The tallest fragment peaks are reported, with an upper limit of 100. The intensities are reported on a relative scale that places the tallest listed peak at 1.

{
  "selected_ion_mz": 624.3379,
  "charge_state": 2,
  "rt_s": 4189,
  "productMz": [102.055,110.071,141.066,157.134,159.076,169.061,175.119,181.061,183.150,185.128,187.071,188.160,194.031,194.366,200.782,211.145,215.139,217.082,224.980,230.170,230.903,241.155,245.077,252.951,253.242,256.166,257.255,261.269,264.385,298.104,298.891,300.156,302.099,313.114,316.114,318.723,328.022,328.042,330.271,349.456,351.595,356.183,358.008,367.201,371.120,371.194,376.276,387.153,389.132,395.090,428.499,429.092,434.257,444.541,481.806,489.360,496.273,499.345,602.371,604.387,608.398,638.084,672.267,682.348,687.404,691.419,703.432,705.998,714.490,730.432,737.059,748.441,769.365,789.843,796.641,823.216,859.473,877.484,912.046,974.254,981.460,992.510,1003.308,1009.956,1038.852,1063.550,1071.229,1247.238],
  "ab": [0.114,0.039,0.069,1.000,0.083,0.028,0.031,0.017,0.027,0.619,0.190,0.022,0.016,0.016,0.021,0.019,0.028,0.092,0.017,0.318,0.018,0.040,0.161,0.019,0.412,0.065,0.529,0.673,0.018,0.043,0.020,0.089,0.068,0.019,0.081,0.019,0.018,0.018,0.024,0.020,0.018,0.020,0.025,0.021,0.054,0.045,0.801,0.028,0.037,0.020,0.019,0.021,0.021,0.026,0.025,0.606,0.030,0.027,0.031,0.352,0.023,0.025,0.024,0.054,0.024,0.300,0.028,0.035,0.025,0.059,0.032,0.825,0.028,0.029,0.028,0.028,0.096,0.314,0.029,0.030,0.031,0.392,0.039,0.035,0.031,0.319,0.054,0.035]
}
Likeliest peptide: ALADEGSDIK[+229.1629] (confidence 0.99)
Chemical formula: C50[13C]4H91N12[15N]O20 | Precursor error: +0.4 ppm | Intensity explained: 68% | Backbone bonds with an ion: 8 of 9 | Neutral mass: 1246.661 Da
Annotated peaks: 102.055 is immonium E, 157.134 is a2, 159.076 is int(AD-CO), 185.128 is b2, 187.071 is int(AD), 217.082 is int(DE-CO), 230.170 is tag ion, 245.077 is int(DE), 256.166 is b3, 298.104 is int(ADE-H2O), 300.156 is int(LAD), 302.099 is int(DEG), 316.114 is int(ADE), 371.194 is b4, 376.276 is y1, 389.132 is int(DEGS), 489.360 is y2, 604.387 is y3, 691.419 is y4, 730.432 is y5-H2O, 748.441 is y5, 859.473 is y6-H2O, 877.484 is y6, 992.510 is y7, 1063.550 is y8

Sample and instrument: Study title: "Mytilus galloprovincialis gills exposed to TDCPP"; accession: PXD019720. The sample was sourced from Mytilus galloprovincialis. Recorded for this sample: run type: fraction series; material: gills; mixed conditions: control, solvent control (acetone) and TDCPP 10 µg/L at 7 and 28 days; extract: high pH reversed-phase peptide fraction; fraction: fraction 1. Digestion enzyme: trypsin. These spectra were measured on LTQ Orbitrap Elite.